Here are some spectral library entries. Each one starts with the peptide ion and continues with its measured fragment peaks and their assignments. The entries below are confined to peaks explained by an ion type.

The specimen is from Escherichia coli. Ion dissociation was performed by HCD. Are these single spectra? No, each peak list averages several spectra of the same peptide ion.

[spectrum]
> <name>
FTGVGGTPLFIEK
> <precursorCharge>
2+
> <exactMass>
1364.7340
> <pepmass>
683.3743
m=120.081 h=100 = immonium F;
m=129.102 h=58 = y1-H2O;
m=130.087 h=11 = y1-NH3;
m=147.113 h=23 = y1;
m=183.149 h=7 = int. PL-CO;
m=211.144 h=13 = int. PL;
m=215.139 h=11 = int. IE-CO;
m=221.129 h=72 = a2;
m=231.113 h=34 = b2-H2O;
m=243.134 h=11 = int. IE;
m=249.124 h=44 = b2;
m=258.145 h=22 = y2-H2O;
m=276.155 h=15 = y2;
m=288.134 h=78 = b3-H2O;
m=306.145 h=25 = b3;
m=358.213 h=23 = int. PLF;
m=359.210 h=8 = int. PLF isotope;
m=389.240 h=18 = y3;
m=471.299 h=9 = int. PLFI;
m=536.309 h=24 = y4;
m=600.340 h=8 = int. PLFIE;
m=746.445 h=62 = y6;
m=847.493 h=7 = y7;
m=904.514 h=15 = y8;
m=943.524 h=13 = y9-H2O;
m=961.536 h=83 = y9;
m=1060.603 h=8 = y10;
m=1099.612 h=5 = y11-H2O;
m=1117.627 h=32 = y11
Confidence in the match: 0.99